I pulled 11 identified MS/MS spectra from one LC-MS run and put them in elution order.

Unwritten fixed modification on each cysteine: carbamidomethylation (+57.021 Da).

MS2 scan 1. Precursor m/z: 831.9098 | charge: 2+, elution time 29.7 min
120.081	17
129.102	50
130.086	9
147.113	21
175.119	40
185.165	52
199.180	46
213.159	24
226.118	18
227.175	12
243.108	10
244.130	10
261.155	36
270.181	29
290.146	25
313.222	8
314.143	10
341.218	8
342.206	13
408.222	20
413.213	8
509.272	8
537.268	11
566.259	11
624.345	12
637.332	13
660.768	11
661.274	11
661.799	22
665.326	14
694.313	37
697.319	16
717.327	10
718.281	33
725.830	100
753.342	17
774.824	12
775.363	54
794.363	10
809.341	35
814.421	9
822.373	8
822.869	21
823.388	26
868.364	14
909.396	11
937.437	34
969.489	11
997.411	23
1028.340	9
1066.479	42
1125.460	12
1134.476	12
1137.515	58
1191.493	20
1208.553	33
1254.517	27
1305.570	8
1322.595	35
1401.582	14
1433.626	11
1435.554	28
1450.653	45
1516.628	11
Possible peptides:
- IVGANAAEKDQFEDR 0.99
Mass error: +2.5 ppm; Protein's organism: Nasonia vitripennis; Precursor neutral mass: 1661.805 Da; Residues whose order the peaks leave open: F12-E13
Peak identities: [(120.081, "Imm-F"), (175.119, "y1"), (185.165, "a2"), (213.159, "b2"), (243.108, "internal GAN"), (244.130, "internal KD"), (270.181, "b3"), (290.146, "y2"), (313.222, "a4"), (314.143, "internal GANA"), (341.218, "b4"), (509.272, "b6-NH3"), (566.259, "y4"), (661.799, "y11²⁺"), (694.313, "y5"), (697.319, "y12²⁺"), (725.830, "y13²⁺"), (775.363, "y14²⁺"), (809.341, "y6"), (823.388, "p-NH3²⁺"), (937.437, "y7"), (1066.479, "y8"), (1137.515, "y9"), (1208.553, "y10"), (1305.570, "y11-NH3"), (1322.595, "y11"), (1433.626, "y13-NH3"), (1450.653, "y13")]
Another precursor seems to contribute: LIDEGHEDSEEFNK (2+), giving y1 147.113, b2 227.175, y2 261.155, y3 408.222, y4 537.268, b6 665.326, y6 753.342, b7 794.363, y7 868.364, b8 909.396, y8 997.411, b10 1125.460, y10 1191.493, b11 1254.517, b12 1401.582, y12 1435.554

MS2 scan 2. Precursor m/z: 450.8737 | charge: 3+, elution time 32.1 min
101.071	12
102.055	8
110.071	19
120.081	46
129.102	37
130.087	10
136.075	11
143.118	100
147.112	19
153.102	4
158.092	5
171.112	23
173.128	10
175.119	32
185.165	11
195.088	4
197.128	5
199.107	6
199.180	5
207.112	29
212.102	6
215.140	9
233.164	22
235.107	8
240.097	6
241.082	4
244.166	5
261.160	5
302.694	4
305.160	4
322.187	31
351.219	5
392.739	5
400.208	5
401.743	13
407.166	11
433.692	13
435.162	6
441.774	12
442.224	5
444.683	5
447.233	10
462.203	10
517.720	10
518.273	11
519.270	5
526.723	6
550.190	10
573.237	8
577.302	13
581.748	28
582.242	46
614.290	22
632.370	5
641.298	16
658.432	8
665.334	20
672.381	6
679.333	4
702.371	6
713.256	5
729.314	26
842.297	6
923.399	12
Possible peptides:
- GLQEGHDYEFR 0.99
Mass error: -0.6 ppm; Precursor neutral mass: 1349.599 Da; Residues whose order the peaks leave open: G1-L2, Y8-E9
Peak identities: [(101.071, "Imm-Q"), (102.055, "Imm-E"), (110.071, "Imm-H"), (120.081, "Imm-F"), (136.075, "Imm-Y"), (143.118, "a2"), (153.102, "b2-H2O"), (158.092, "y1-NH3"), (171.112, "b2"), (175.119, "y1"), (195.088, "internal GH"), (305.160, "y2-NH3"), (322.187, "y2"), (433.692, "y6²⁺"), (462.203, "y7²⁺"), (517.720, "y8-H2O²⁺"), (526.723, "y8²⁺"), (581.748, "y9-H2O²⁺"), (582.242, "y9-NH3²⁺"), (614.290, "y4"), (729.314, "y5"), (923.399, "y7")]

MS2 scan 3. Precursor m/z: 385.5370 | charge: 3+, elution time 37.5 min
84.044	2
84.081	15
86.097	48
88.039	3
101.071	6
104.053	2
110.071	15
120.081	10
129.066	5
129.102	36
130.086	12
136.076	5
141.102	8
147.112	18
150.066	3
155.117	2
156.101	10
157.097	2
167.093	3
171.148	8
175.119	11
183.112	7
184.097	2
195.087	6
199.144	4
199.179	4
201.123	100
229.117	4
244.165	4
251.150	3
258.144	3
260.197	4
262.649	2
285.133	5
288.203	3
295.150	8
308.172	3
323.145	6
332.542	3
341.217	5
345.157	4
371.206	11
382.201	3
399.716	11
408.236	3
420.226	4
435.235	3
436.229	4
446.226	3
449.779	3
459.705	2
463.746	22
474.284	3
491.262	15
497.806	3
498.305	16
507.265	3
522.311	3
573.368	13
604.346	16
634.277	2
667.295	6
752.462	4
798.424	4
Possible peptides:
- DIGAGHLACIK 0.99
Mass error: -1.9 ppm; Precursor neutral mass: 1153.589 Da; Residues whose order the peaks leave open: D1-I2
Peak identities: [(84.081, "Imm-K-NH3"), (86.097, "Imm-L/I"), (88.039, "a1"), (101.071, "internal GA-CO"), (110.071, "Imm-H"), (129.066, "internal GA"), (129.102, "y1-H2O"), (130.086, "y1-NH3"), (147.112, "y1"), (167.093, "internal GH-CO"), (195.087, "internal GH"), (201.123, "a2"), (229.117, "b2"), (251.150, "internal HL"), (258.144, "a3"), (260.197, "y2"), (308.172, "internal GHL"), (323.145, "internal GAGH"), (345.157, "internal LAC"), (371.206, "y6²⁺"), (399.716, "y7²⁺"), (420.226, "y3"), (435.235, "y8²⁺"), (463.746, "y9²⁺"), (491.262, "y4"), (604.346, "y5"), (798.424, "y7")]

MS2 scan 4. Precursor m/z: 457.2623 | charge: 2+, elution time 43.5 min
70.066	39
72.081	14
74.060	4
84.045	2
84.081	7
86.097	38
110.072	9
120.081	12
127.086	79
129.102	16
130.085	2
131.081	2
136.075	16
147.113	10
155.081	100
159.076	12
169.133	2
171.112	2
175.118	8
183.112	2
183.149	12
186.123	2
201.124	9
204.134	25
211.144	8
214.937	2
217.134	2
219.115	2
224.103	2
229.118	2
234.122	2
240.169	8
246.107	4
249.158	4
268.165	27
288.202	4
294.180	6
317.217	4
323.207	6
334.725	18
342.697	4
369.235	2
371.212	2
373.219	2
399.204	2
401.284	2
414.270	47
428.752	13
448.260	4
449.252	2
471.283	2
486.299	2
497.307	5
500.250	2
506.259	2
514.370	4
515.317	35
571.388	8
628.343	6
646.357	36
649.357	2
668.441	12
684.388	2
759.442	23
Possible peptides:
- GPLMTPIGK 0.99
Mass error: -0.2 ppm; Protein's organism: Nasonia vitripennis; Precursor neutral mass: 912.510 Da; Residues whose order the peaks leave open: none
Peak identities: [(70.066, "Imm-P"), (74.060, "Imm-T"), (84.081, "Imm-K-NH3"), (86.097, "Imm-L/I"), (127.086, "a2"), (129.102, "y1-H2O"), (130.085, "y1-NH3"), (147.113, "y1"), (155.081, "b2"), (171.112, "internal IG"), (183.149, "internal PL-CO"), (186.123, "y2-H2O"), (204.134, "y2"), (211.144, "internal PL"), (240.169, "a3"), (249.158, "y5-H2O²⁺"), (268.165, "b3"), (317.217, "y3"), (371.212, "a4"), (399.204, "b4"), (414.270, "y4"), (428.752, "y8²⁺"), (448.260, "p-H2O²⁺"), (497.307, "y5-H2O"), (500.250, "b5"), (515.317, "y5"), (628.343, "y6-H2O"), (646.357, "y6"), (759.442, "y7")]

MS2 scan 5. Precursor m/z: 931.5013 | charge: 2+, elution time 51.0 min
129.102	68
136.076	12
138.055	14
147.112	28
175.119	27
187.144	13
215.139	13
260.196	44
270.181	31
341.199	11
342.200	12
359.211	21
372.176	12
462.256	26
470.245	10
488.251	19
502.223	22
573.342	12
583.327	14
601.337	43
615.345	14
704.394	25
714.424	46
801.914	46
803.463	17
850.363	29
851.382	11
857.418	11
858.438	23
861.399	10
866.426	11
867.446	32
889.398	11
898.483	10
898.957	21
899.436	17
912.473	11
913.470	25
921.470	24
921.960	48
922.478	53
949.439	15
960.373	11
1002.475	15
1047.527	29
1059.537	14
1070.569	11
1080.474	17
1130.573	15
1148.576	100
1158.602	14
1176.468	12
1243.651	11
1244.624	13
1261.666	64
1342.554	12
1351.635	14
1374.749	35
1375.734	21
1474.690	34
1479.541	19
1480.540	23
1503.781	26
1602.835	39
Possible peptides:
- KMVELITDEVNKSDLK 0.99
Mass error: +0.7 ppm; Protein's organism: Nasonia vitripennis; Precursor neutral mass: 1860.988 Da; Residues whose order the peaks leave open: M2-V3, D8-E9, N11-K12, S13-D14
Peak identities: [(129.102, "y1-H2O"), (147.112, "y1"), (187.144, "internal IT-CO"), (215.139, "internal IT"), (260.196, "y2"), (341.199, "b3-H2O"), (342.200, "internal VEL"), (359.211, "b3"), (462.256, "y4"), (470.245, "b4-H2O"), (488.251, "b4"), (573.342, "a5"), (583.327, "b5-H2O"), (601.337, "b5"), (704.394, "y6"), (714.424, "b6"), (801.914, "b14²⁺"), (803.463, "y7"), (858.438, "b15²⁺"), (867.446, "y15²⁺"), (912.473, "b8-H2O"), (913.470, "b8-NH3"), (922.478, "p-H2O²⁺"), (1047.527, "y9"), (1059.537, "b9"), (1130.573, "y10-H2O"), (1148.576, "y10"), (1158.602, "b10"), (1243.651, "y11-H2O"), (1244.624, "y11-NH3"), (1261.666, "y11"), (1374.749, "y12"), (1503.781, "y13"), (1602.835, "b14")]

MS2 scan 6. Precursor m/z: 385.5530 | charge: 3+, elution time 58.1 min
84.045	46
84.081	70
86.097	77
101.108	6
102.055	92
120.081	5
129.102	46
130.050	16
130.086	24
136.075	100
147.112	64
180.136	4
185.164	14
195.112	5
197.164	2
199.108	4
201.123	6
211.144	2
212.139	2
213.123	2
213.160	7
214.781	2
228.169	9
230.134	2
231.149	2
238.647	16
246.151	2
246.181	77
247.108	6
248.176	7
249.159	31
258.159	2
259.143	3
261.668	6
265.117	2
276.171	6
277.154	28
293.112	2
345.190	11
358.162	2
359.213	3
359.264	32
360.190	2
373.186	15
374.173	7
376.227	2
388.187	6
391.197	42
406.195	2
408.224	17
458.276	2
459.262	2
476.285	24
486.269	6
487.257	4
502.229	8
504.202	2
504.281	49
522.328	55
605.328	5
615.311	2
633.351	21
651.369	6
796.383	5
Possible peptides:
- KFDIEYIVK 0.99
Mass error: -1.0 ppm; Precursor neutral mass: 1153.637 Da; Residues whose order the peaks leave open: K1-F2
Peak identities: [(84.045, "Imm-E-H2O"), (84.081, "Imm-K-NH3"), (86.097, "Imm-L/I"), (101.108, "a1"), (102.055, "Imm-E"), (120.081, "Imm-F"), (129.102, "y1-H2O"), (130.086, "y1-NH3"), (136.075, "Imm-Y"), (147.112, "y1"), (180.136, "y3²⁺"), (185.164, "internal IV-CO"), (213.160, "internal IV"), (228.169, "y2-H2O"), (246.181, "y2"), (248.176, "a2"), (249.159, "internal YI-CO"), (258.159, "b2-H2O"), (259.143, "b2-NH3"), (261.668, "y4²⁺"), (265.117, "internal EY-CO"), (276.171, "b2"), (277.154, "internal YI"), (293.112, "internal EY"), (358.162, "internal DIE"), (359.264, "y3"), (373.186, "b3-H2O"), (374.173, "b3-NH3"), (388.187, "internal IEY-H2O"), (391.197, "b3"), (406.195, "internal IEY"), (476.285, "a4"), (486.269, "b4-H2O"), (487.257, "b4-NH3"), (504.281, "b4"), (522.328, "y4"), (615.311, "b5-H2O"), (651.369, "y5"), (796.383, "b6")]

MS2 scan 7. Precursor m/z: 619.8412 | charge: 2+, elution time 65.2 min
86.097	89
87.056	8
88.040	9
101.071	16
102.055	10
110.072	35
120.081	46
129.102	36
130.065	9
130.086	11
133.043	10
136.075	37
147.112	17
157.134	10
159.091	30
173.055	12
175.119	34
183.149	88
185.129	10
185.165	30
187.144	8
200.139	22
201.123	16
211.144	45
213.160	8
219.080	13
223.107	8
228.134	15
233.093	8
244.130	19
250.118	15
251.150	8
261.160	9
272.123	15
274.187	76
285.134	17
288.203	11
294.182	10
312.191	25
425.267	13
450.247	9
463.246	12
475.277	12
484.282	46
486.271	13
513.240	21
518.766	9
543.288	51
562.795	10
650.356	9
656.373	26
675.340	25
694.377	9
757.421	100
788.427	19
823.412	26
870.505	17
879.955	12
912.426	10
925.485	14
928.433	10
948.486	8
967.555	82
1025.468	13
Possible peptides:
- DGVPITLGPDVR 0.99
Mass error: +1.0 ppm; Precursor neutral mass: 1237.668 Da; Residues whose order the peaks leave open: D1-G2, P9-D10
Peak identities: [(86.097, "Imm-L/I"), (88.040, "a1"), (173.055, "b2"), (175.119, "y1"), (183.149, "internal PI-CO"), (211.144, "internal PI"), (244.130, "a3"), (272.123, "b3"), (274.187, "y2"), (294.182, "internal PIT-H2O"), (312.191, "internal PIT"), (475.277, "y9-H2O²⁺"), (484.282, "y9²⁺"), (486.271, "y4"), (543.288, "y5"), (656.373, "y6"), (757.421, "y7"), (870.505, "y8"), (967.555, "y9")]

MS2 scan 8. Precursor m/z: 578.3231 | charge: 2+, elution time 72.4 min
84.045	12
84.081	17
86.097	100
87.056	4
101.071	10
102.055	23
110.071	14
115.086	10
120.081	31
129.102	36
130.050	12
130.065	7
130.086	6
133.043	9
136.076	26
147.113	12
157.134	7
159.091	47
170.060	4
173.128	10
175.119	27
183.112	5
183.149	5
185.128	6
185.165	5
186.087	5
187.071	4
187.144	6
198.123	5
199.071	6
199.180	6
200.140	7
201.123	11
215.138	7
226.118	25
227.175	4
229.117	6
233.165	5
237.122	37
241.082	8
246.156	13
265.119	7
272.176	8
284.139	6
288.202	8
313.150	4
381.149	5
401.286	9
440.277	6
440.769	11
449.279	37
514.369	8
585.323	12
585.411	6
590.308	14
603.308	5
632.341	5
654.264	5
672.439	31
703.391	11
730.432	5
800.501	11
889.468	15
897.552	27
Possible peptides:
- [Acetyl]-SEPQSALLLR 0.99
Mass error: +1.8 ppm; Protein's organism: Nasonia vitripennis; Precursor neutral mass: 1154.632 Da; Residues whose order the peaks leave open: none
Peak identities: [(84.045, "Imm-E-H2O"), (86.097, "Imm-L/I"), (101.071, "Imm-Q"), (102.055, "a1"), (130.050, "b1"), (175.119, "y1"), (241.082, "b2-H2O"), (288.202, "y2"), (313.150, "internal PQS"), (401.286, "y3"), (440.277, "y8-H2O²⁺"), (440.769, "y8-NH3²⁺"), (449.279, "y8²⁺"), (514.369, "y4"), (585.411, "y5"), (672.439, "y6"), (800.501, "y7"), (897.552, "y8")]

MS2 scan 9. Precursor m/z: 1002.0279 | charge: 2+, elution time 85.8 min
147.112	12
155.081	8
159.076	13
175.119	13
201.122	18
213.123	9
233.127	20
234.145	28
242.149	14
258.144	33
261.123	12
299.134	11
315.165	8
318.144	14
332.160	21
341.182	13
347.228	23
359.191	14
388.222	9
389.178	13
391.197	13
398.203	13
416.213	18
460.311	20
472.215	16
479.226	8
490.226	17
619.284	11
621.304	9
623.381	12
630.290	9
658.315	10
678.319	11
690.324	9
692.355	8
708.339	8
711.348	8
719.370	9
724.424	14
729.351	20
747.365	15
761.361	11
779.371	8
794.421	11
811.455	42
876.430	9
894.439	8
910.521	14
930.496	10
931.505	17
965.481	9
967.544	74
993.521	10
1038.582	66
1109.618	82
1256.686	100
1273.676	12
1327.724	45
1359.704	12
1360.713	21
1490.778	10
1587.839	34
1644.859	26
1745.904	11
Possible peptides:
- TGVTGPYAFAAGVSTYLLSK 0.99
Mass error: +0.1 ppm; Protein's organism: Nasonia vitripennis; Precursor neutral mass: 2002.041 Da; Residues whose order the peaks leave open: T1-G2
Peak identities: [(147.112, "y1"), (155.081, "internal GP"), (159.076, "b2"), (201.122, "internal VT"), (233.127, "internal PY-CO"), (234.145, "y2"), (258.144, "b3"), (261.123, "internal PY"), (315.165, "internal GVTG"), (318.144, "internal GPY"), (332.160, "internal PYA"), (341.182, "b4-H2O"), (347.228, "y3"), (359.191, "b4"), (389.178, "internal GPYA"), (398.203, "b5-H2O"), (416.213, "b5"), (460.311, "y4"), (479.226, "internal PYAF"), (621.304, "internal PYAFAA"), (623.381, "y5"), (658.315, "b7-H2O"), (719.370, "a8"), (724.424, "y6"), (729.351, "b8-H2O"), (747.365, "b8"), (794.421, "y15²⁺"), (811.455, "y7"), (876.430, "b9-H2O"), (894.439, "b9"), (910.521, "y8"), (967.544, "y9"), (993.521, "p-NH3²⁺"), (1038.582, "y10"), (1109.618, "y11"), (1256.686, "y12"), (1327.724, "y13"), (1490.778, "y14"), (1587.839, "y15"), (1644.859, "y16"), (1745.904, "y17")]

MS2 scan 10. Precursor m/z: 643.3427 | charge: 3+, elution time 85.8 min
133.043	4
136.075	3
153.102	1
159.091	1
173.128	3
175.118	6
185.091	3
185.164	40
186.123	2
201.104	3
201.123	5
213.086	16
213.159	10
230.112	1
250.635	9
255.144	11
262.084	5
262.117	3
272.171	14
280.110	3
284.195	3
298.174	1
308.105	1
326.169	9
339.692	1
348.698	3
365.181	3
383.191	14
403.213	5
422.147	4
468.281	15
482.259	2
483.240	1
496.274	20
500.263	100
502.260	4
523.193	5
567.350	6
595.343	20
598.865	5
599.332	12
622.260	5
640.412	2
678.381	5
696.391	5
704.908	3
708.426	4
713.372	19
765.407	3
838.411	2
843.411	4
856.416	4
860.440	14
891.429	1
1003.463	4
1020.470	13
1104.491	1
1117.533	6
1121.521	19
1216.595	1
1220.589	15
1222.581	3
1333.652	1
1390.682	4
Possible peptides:
- VIPDLGIVTCFNVPMPR 0.99
Mass error: +0.2 ppm; Precursor neutral mass: 1927.006 Da; Residues whose order the peaks leave open: V1-I2, P3-L5
Peak identities: [(133.043, "Imm-C(cam)"), (173.128, "internal VT-CO"), (175.118, "y1"), (185.091, "internal PD-CO"), (185.164, "a2"), (201.123, "internal VT"), (213.086, "internal PD"), (213.159, "b2"), (250.635, "y4²⁺"), (255.144, "y2-NH3"), (262.084, "internal TC"), (262.117, "internal FN"), (272.171, "y2"), (280.110, "internal CF-CO"), (284.195, "internal LGI"), (308.105, "internal CF"), (326.169, "internal IPD"), (383.191, "internal PDLG"), (403.213, "y3"), (422.147, "internal CFN"), (483.240, "y4-NH3"), (496.274, "internal PDLGI"), (500.263, "y4"), (523.193, "internal TCFN"), (567.350, "a6"), (595.343, "b6"), (599.332, "y5"), (708.426, "b7"), (713.372, "y6"), (843.411, "y7-NH3"), (860.440, "y7"), (1020.470, "y8"), (1104.491, "y9-NH3"), (1121.521, "y9"), (1220.589, "y10"), (1390.682, "y12")]

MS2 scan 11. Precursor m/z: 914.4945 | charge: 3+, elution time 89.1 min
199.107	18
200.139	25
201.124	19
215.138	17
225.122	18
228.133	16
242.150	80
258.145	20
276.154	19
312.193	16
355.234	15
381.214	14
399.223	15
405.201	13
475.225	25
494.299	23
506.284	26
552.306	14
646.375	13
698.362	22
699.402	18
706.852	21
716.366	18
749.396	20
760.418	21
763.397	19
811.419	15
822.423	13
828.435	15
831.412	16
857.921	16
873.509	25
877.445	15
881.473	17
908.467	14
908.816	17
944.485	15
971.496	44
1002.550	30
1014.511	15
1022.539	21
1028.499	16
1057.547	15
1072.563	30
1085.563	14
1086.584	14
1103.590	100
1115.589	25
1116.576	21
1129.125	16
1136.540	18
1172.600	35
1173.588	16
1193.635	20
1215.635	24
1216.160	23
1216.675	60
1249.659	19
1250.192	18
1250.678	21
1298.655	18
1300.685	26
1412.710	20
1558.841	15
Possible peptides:
- TPLSLWKEDLDNLLTELNKIEEK 0.99
Mass error: +3.0 ppm; Precursor neutral mass: 2740.462 Da; Residues whose order the peaks leave open: T1-P2, K7-L10, K19-I20, E22-K23
Peak identities: [(199.107, "b2"), (200.139, "internal NL-CO"), (201.124, "internal LS"), (215.138, "internal LT"), (228.133, "internal NL"), (258.145, "y2-H2O"), (276.154, "y2"), (312.193, "b3"), (381.214, "b4-H2O"), (399.223, "b4"), (405.201, "y3"), (494.299, "b5-H2O"), (552.306, "y9²⁺"), (646.375, "y5"), (706.852, "b12²⁺"), (760.418, "y6"), (763.397, "b13²⁺"), (811.419, "b14-NH3²⁺"), (873.509, "y7"), (908.816, "p-NH3³⁺"), (1002.550, "y8"), (1022.539, "y17²⁺"), (1085.563, "y9-H2O"), (1086.584, "y9-NH3"), (1103.590, "y9"), (1115.589, "y18²⁺"), (1215.635, "y20²⁺"), (1216.675, "y10"), (1298.655, "b11"), (1412.710, "b12"), (1558.841, "y13")]

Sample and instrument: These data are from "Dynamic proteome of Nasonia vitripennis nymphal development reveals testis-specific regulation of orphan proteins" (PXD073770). Source organism: Nasonia vitripennis. Proteomic profiling of heads, legs and testes of Nasonia vitripennis males across four successive pupal stages (white, red-eyed white, bicolor, black nymph), with a focus on testis differentiation. Each tissue and stage was sampled as three independent pools of 64 wasps. enzyme=trypsin. Instrument used: Q Exactive HF.